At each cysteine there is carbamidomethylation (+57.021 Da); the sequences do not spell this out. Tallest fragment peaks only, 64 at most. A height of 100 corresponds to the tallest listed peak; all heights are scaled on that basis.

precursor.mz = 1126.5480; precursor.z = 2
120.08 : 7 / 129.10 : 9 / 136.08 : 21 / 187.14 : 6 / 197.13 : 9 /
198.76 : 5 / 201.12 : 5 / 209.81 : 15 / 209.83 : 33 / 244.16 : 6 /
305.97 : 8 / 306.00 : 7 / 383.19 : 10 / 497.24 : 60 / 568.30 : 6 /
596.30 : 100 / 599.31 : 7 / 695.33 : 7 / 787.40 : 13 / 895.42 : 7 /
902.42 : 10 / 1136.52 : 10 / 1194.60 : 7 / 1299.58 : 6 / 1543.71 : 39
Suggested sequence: (+26)-LGGENVLPFYSFDGEVGNSPK, 0.90
PTMs: an acetaldehyde adduct on the N-terminus
Matched intensity: 73%
Bonds covered: 10 of 20
Source protein: Bifunctional carbon monoxide dehydrogenase/acetyl-CoA synthase, subunit delta (CD630_07250, Q189S1)
Neutral mass: 2251.081 Da
Residues the ladder does not order: L1-G2, G3-E4, P8-F9, S11-F12, G14-S19, P20-K21
Interpreted peaks:
- b6, 596.30
- b5, 497.24
- y14, 1543.71
- imm(Y), 136.08
- y8, 787.40
- y11, 1136.52
- b4, 383.19
- y9, 902.42
- y1-H2O, 129.10
- b2, 197.13
- imm(F), 120.08
- y2, 244.16
- y12, 1299.58

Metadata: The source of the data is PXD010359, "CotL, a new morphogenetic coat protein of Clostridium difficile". Sample source (organism): Clostridioides difficile 630. The sample: strain: 630; material: spores; extract: total spore proteins, urea 8 M. Peptides were generated by digestion with trypsin. Fragmentation by HCD; spectra measured on Q Exactive HF.